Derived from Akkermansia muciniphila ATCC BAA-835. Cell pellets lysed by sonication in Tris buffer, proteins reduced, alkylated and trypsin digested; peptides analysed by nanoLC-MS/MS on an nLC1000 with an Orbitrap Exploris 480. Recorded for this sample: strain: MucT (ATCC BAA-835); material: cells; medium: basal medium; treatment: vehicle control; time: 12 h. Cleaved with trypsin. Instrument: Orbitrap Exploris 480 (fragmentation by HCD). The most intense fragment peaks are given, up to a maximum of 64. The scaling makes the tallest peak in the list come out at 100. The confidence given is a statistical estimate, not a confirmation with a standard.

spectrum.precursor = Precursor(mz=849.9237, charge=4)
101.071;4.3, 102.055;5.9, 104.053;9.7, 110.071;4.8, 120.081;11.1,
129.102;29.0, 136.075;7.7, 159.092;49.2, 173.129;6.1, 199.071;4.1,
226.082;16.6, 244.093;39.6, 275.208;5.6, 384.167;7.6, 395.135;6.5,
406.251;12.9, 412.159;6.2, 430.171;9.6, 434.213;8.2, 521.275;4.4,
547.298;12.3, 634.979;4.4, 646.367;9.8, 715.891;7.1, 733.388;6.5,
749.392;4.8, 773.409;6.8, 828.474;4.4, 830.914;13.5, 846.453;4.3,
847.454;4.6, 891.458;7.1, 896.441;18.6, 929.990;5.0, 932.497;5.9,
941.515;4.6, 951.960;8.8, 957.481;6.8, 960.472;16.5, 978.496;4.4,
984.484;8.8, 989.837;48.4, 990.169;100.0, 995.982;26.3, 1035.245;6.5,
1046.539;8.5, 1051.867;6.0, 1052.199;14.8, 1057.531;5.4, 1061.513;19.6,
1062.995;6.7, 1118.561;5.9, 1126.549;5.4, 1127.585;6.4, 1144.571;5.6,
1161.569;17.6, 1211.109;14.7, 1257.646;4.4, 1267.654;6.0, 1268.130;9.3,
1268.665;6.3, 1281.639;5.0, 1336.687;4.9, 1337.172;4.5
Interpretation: ENWPGAAHLVSIMAQMDDNIARQVVEDMKK
Conf.: 90%
PTMs: none | Calculated mass: 3395.6425 Da | Cleavages seen: 17 of 29 | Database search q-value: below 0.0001 | Species: Akkermansia muciniphila | Precursor neutral mass: 3395.666 Da | Residues the ladder does not order: E1-N2, G5-H8, S11-I12, N19-V24, V25-E26
Matched peaks:
101.071;4.3 <imm. Q>, 102.055;5.9 <a1>, 104.053;9.7 <imm. M>, 110.071;4.8 <imm. H>, 120.081;11.1 <?>,
129.102;29.0 <y1-H2O>, 136.075;7.7 <?>, 159.092;49.2 <imm. W>, 173.129;6.1 <?>, 199.071;4.1 <?>,
226.082;16.6 <b2-H2O>, 244.093;39.6 <b2>, 275.208;5.6 <y2>, 384.167;7.6 <?>, 395.135;6.5 <?>,
406.251;12.9 <y3>, 412.159;6.2 <b3-H2O>, 430.171;9.6 <b3>, 434.213;8.2 <PGAAH internal>, 521.275;4.4 <y4>,
547.298;12.3 <PGAAHL internal>, 634.979;4.4 <?>, 646.367;9.8 <?>, 715.891;7.1 <y12^2+>, 733.388;6.5 <?>,
749.392;4.8 <y6>, 773.409;6.8 <y13^2+>, 828.474;4.4 <?>, 830.914;13.5 <y14^2+>, 846.453;4.3 <?>,
847.454;4.6 <?>, 891.458;7.1 <?>, 896.441;18.6 <y15^2+>, 929.990;5.0 <?>, 932.497;5.9 <?>,
941.515;4.6 <?>, 951.960;8.8 <y16-NH3^2+>, 957.481;6.8 <y26^3+>, 960.472;16.5 <y16^2+>, 978.496;4.4 <?>,
984.484;8.8 <?>, 989.837;48.4 <y27^3+>, 990.169;100.0 <y27^3+ isotope>, 995.982;26.3 <y17^2+>, 1035.245;6.5 <?>,
1046.539;8.5 <?>, 1051.867;6.0 <y28^3+>, 1052.199;14.8 <y28^3+ isotope>, 1057.531;5.4 <b10-H2O>, 1061.513;19.6 <y18^2+>,
1062.995;6.7 <?>, 1118.561;5.9 <?>, 1126.549;5.4 <?>, 1127.585;6.4 <?>, 1144.571;5.6 <b11-H2O>,
1161.569;17.6 <y20^2+>, 1211.109;14.7 <y21^2+>, 1257.646;4.4 <b12-H2O>, 1267.654;6.0 <y22^2+>, 1268.130;9.3 <?>,
1268.665;6.3 <?>, 1281.639;5.0 <?>, 1336.687;4.9 <?>, 1337.172;4.5 <?>